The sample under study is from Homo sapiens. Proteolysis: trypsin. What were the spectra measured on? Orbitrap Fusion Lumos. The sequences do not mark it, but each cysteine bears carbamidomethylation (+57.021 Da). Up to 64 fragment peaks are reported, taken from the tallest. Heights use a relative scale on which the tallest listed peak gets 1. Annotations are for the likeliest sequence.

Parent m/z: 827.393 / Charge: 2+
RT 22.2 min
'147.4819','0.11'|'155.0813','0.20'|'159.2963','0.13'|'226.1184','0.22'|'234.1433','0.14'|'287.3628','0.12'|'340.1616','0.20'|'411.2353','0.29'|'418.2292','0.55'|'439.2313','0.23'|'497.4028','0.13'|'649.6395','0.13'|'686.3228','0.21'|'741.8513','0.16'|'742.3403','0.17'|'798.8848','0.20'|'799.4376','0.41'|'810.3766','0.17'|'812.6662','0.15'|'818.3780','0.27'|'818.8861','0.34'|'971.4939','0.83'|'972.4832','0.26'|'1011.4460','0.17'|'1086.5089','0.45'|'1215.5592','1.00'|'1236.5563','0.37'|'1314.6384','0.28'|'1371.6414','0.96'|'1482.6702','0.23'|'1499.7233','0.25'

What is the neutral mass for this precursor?
1652.771 Da, i.e. (m/z − 1.00728) × 2.

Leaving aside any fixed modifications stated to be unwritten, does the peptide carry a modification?
None.

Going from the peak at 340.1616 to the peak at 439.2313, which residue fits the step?
Peak-to-peak difference 99.0697; matches valine (V), residue mass 99.0684.

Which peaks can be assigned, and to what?
m/z 234.1433: y2 +SK
m/z 418.2292: y4 +PS
m/z 799.4376: y7 +RPQ
m/z 971.4939: y9 +GD
m/z 1086.5089: y10 +D
m/z 1215.5592: y11 +E
m/z 1314.6384: y12 +V
m/z 1371.6414: y13 +G
m/z 686.3228: y13++
m/z 1499.7233: y14 +Q
m/z 798.8848: y15++ +P
m/z 155.0813: b2 +GP
m/z 340.1616: b4 +QG
m/z 439.2313: b5 +V
m/z 1011.4460: b10
m/z 1236.5563: b12 +PQ
m/z 1482.6702: y14-NH3
m/z 741.8513: y14-NH3++
m/z 411.2353: a5
m/z 818.3780: precursor-H2O++
m/z 818.8861: precursor-NH3++
m/z 226.1184: internal-PQ

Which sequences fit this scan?
GPQGVEDGDRPQPSSK
Posterior probability: 99%

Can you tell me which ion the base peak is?
At m/z 1215.5592: y11, corresponding to the last 11 residues (EDGDRPQPSSK), charge 1+.

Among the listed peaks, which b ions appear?
b2, b4, b5, b10 and b12.

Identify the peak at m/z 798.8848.
The signal at m/z 798.8848 corresponds to y15++, namely the last 15 residues (PQGVEDGDRPQPSSK), charge 2+.